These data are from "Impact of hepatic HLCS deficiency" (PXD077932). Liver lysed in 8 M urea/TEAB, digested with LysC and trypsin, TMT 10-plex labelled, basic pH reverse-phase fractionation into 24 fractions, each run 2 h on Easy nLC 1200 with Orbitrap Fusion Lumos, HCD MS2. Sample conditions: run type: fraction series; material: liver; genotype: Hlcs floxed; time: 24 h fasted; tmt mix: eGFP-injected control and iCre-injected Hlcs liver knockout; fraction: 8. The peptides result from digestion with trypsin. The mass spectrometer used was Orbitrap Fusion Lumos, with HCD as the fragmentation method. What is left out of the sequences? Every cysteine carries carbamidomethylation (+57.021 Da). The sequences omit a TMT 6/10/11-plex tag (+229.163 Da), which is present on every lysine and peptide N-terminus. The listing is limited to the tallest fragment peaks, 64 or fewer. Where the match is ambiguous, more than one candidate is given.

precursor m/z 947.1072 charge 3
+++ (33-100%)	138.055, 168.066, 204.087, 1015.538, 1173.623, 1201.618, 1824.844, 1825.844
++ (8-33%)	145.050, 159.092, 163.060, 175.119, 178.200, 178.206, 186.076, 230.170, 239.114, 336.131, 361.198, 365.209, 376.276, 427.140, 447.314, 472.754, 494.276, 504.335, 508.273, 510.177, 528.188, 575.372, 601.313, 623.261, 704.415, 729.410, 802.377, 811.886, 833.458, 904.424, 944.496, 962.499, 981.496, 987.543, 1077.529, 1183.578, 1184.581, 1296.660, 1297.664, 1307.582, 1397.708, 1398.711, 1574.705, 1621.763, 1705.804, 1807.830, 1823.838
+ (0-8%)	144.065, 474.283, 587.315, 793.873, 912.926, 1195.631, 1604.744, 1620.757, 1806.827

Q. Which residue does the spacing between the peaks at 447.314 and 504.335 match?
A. Spacing 57.021 -> glycine (G), residue mass 57.021.

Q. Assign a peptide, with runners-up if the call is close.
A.
  RVEDQSAWPSM(ox)DDDEEEAGAK, 99%

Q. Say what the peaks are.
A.
imm W 159.092
whole tag 230.170
b4^2 365.209
y1 376.276
y2 447.314
b6^2 472.754
y3 504.335
b7^2 508.273
y4 575.372
b8^2 601.313
y5 704.415
b4 729.410
y6 833.458
b6 944.496
y7 962.499
a7 987.543
b7 1015.538
y8 1077.529
a8 1173.623
b8-NH3 1184.581
b8 1201.618
y10 1307.582
y13-CH4SO 1574.705

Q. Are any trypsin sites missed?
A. The peptide has 1, after R1.